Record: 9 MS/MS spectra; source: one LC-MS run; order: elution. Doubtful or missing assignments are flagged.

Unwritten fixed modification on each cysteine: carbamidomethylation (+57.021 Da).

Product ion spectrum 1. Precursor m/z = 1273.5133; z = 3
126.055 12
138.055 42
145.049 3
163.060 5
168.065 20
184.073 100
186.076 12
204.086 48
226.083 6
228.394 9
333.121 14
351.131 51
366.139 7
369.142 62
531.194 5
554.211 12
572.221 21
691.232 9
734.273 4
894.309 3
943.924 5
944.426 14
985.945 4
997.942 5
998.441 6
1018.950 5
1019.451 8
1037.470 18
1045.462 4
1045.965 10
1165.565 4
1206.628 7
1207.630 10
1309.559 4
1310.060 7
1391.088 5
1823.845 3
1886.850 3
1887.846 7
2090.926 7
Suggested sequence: unidentified

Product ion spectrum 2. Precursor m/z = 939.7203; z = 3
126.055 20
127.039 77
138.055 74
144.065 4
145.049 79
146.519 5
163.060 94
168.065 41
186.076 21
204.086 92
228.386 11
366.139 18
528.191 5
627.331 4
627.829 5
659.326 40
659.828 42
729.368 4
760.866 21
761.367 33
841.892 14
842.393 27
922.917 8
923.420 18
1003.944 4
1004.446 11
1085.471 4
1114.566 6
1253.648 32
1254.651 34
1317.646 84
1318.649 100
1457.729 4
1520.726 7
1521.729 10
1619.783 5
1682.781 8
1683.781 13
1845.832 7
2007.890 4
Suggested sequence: unassigned

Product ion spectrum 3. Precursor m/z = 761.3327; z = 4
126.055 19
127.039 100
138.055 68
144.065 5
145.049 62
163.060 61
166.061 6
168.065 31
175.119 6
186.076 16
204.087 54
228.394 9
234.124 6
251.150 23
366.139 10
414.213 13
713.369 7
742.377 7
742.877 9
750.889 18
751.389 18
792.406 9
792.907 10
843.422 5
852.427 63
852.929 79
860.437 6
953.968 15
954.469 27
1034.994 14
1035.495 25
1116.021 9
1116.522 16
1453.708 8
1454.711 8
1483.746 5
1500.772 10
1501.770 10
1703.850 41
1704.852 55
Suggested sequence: LHYLN[Glycan:HexNAc2Hex7]FSHNSIR with an M+1 precursor [90%]
Theoretical neutral mass: 3040.2919 Da
Order taken from the database: L1-H2, L4-N5, S7-I11
Explained peaks: y(1) = 175.119, y(6) = 713.369, y(7) = 860.437, b(2) = 251.150, b(3) = 414.213, oxonium HexNAc fragment = 138.055, oxonium HexNAc fragment = 144.065, oxonium HexNAc-2H2O = 168.065, oxonium HexNAc-H2O = 186.076, oxonium HexNAc = 204.087, oxonium HexHexNAc = 366.139, Y0^2 = 750.889, Y1^2 = 852.427, Y2^2 = 953.968, Y3^2 = 1034.994, Y4^2 = 1116.021, Y0 = 1500.772, Y1 = 1703.850, Y0^2 iso1 = 751.389, Y1^2 iso1 = 852.929, Y2^2 iso1 = 954.469, Y3^2 iso1 = 1035.495, Y4^2 iso1 = 1116.522, Y0 iso1 = 1501.770, Y1 iso1 = 1704.852

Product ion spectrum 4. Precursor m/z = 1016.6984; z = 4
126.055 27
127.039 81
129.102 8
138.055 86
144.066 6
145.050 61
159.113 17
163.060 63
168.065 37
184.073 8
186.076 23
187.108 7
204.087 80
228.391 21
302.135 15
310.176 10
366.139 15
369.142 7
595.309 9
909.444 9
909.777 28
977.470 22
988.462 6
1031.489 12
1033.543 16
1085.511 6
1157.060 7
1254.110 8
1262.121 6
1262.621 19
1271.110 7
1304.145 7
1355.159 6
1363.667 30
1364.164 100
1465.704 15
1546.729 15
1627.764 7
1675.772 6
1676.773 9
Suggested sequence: SVDITNGVKHPN[Glycan:HexNAc2Hex7]SSVTYEGVEYK [90%]
Theoretical neutral mass: 4062.7574 Da
Order taken from the database: S1-V2, I4-V15, T16-E18, G19-E21, Y22-K23
Explained peaks: y(2) = 310.176, y(5) = 595.309, y(8) = 988.462, b(2) = 187.108, b(3) = 302.135, y(1)-18 = 129.102, b(10)-18 = 1033.543, a(2) = 159.113, oxonium HexNAc fragment = 138.055, oxonium HexNAc fragment = 144.066, oxonium HexNAc-2H2O = 168.065, oxonium HexNAc-H2O = 186.076, oxonium HexNAc = 204.087, oxonium HexHexNAc = 366.139, Y1^3 = 909.444, Y0^2 = 1262.121, Y1^2 = 1363.667

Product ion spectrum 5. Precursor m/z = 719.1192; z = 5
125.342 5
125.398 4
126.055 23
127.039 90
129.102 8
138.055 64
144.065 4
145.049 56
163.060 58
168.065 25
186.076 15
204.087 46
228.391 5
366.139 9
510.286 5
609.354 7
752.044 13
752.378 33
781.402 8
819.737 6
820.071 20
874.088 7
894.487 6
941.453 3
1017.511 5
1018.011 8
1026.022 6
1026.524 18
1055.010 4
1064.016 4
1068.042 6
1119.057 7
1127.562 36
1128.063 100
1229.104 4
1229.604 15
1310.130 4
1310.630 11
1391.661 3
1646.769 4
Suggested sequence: KMIHVGDLPFHN[Glycan:HexNAc2Hex7]GTEVEK [90%]
Theoretical neutral mass: 3590.5591 Da
Order taken from the database: K1-H4, G6-D7, P9-K18
Explained peaks: b(4) = 510.286, b(5) = 609.354, b(7) = 781.402, b(8) = 894.487, y(1)-18 = 129.102, oxonium HexNAc fragment = 138.055, oxonium HexNAc fragment = 144.065, oxonium HexNAc-2H2O = 168.065, oxonium HexNAc-H2O = 186.076, oxonium HexNAc = 204.087, oxonium HexHexNAc = 366.139, Y1^3 = 752.044, Y2^3 = 819.737, Y0^2 = 1026.022, Y1^2 = 1127.562, Y2^2 = 1229.104, Y3^2 = 1310.130, Y1^3 iso1 = 752.378, Y3^2 iso1 = 1310.630

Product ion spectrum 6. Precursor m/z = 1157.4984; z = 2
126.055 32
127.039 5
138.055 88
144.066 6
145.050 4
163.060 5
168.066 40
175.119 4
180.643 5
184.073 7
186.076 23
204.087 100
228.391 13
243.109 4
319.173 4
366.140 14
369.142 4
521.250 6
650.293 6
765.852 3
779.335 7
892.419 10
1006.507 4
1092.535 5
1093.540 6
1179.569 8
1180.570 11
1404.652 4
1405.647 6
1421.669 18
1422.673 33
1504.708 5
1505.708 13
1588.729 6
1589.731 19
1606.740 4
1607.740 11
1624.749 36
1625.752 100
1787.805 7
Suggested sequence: N[Glycan:HexNAc2Hex3]QSSILEEAMGSR [90%]
Theoretical neutral mass: 2312.9789 Da
Order taken from the database: N1-Q2, S4-I5, A9-M10, G11-S12
Explained peaks: y(1) = 175.119, y(3) = 319.173, y(5) = 521.250, y(6) = 650.293, y(7) = 779.335, y(8) = 892.419, y(10) = 1092.535, y(11) = 1179.569, b(2) = 243.109, oxonium HexNAc fragment = 138.055, oxonium HexNAc fragment = 144.066, oxonium HexNAc-2H2O = 168.066, oxonium HexNAc-H2O = 186.076, oxonium HexNAc = 204.087, oxonium HexHexNAc = 366.140, Y0 = 1421.669, Y1 = 1624.749, y(10) iso1 = 1093.540, y(11) iso1 = 1180.570

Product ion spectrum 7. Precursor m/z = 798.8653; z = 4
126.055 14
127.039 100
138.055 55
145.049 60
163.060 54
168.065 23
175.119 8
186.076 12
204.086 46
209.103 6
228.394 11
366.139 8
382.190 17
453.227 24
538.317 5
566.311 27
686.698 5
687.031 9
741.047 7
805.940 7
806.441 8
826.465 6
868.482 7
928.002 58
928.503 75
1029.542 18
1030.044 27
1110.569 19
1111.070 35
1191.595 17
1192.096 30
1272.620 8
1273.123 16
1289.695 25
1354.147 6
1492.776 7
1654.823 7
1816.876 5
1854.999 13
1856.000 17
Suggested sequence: MLHALPHIN[Glycan:HexNAc2Hex7]VTLHR [90%]
Theoretical neutral mass: 3191.4426 Da
Order taken from the database: M1-H3, P6-H13
Explained peaks: y(1) = 175.119, b(3) = 382.190, b(4) = 453.227, b(5) = 566.311, a(5) = 538.317, oxonium HexNAc fragment = 138.055, oxonium HexNAc-2H2O = 168.065, oxonium HexNAc-H2O = 186.076, oxonium HexNAc = 204.086, oxonium HexHexNAc = 366.139, Y2^3 = 686.698, Y0^2 = 826.465, Y1^2 = 928.002, Y2^2 = 1029.542, Y3^2 = 1110.569, Y4^2 = 1191.595, Y5^2 = 1272.620, Y1 = 1854.999, int. HA = 209.103, Y2^3 iso1 = 687.031, Y1^2 iso1 = 928.503, Y2^2 iso1 = 1030.044, Y3^2 iso1 = 1111.070, Y4^2 iso1 = 1192.096, Y5^2 iso1 = 1273.123, Y1 iso1 = 1856.000

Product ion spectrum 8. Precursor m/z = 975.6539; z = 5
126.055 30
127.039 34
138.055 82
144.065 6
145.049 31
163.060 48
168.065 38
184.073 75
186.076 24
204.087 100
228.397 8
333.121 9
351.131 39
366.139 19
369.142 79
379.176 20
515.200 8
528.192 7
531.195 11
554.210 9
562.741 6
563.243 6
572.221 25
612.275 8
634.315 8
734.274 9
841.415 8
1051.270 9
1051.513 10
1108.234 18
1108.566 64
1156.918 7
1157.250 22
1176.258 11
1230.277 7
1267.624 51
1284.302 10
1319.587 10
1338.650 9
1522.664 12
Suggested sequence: unidentified

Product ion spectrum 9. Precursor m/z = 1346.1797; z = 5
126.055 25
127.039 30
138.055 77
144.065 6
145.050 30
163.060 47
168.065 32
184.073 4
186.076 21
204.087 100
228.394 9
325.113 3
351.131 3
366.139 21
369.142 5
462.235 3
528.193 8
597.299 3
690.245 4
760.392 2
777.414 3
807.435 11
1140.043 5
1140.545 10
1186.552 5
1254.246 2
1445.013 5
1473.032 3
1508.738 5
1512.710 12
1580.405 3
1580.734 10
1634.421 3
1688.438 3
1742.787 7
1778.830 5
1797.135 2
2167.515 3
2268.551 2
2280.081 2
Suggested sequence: no peptide assigned

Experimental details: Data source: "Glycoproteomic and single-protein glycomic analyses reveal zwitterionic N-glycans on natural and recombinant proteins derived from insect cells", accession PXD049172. Species listed for the study: Spodoptera frugiperda and Trichoplusia ni. Conditions of this sample: strain: Sf9; material: whole cell lysate; medium: IPL-41 medium without additives; time: 4 days; extract: tryptic glycopeptides, IP-HILIC enriched; fraction: IP-HILIC fraction 35. Protein digestion was performed with trypsin. The spectra were recorded on Orbitrap Exploris 480.